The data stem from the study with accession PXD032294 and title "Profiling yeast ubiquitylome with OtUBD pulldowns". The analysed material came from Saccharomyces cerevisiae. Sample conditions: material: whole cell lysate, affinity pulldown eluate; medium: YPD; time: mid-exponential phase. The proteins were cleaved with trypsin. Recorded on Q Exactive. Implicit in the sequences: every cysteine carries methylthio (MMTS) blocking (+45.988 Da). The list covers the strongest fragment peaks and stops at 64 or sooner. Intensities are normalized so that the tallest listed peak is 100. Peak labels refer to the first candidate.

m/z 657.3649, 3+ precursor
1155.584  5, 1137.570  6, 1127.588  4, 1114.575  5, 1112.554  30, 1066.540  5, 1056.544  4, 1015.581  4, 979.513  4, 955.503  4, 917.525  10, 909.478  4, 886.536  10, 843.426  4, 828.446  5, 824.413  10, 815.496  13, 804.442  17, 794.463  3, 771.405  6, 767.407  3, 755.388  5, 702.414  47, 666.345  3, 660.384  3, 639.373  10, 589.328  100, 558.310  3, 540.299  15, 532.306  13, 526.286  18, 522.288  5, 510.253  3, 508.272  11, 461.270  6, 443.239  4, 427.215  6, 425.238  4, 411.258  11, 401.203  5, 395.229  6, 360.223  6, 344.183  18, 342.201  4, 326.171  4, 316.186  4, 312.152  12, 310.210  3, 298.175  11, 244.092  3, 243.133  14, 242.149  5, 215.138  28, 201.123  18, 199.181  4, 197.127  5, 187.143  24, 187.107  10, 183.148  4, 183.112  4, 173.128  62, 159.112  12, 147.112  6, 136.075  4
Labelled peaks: y1 at 147.11 | internal LGA at 242.15 | internal PID at 326.17 | internal IDL at 342.20 | y4 at 360.22 | internal ASLE at 401.20 | y5 at 461.27 | y6 at 532.31 | y7 at 589.33 | b7-H2O at 666.35 | y8 at 702.41 | b8 at 755.39 | y9 at 815.50 | b9-H2O at 824.41 | y10 at 886.54 | b10 at 955.50 | y11 at 1015.58 | b11-H2O at 1066.54 | a12 at 1127.59 | b12-H2O at 1137.57 | b12 at 1155.58
Peptide candidates:
* TSGPIDLASLEALLGATGGVK [secure]
Mods: none | Monoisotopic mass: 1969.0732 Da | Mass error: -0.2 ppm | Intensity explained: 38% | Source protein: Protein phosphatase 2C homolog 2 (PTC2, P39966) | Residues: 395-415 | Organism: Saccharomyces cerevisiae | Measured neutral mass: 1969.073 Da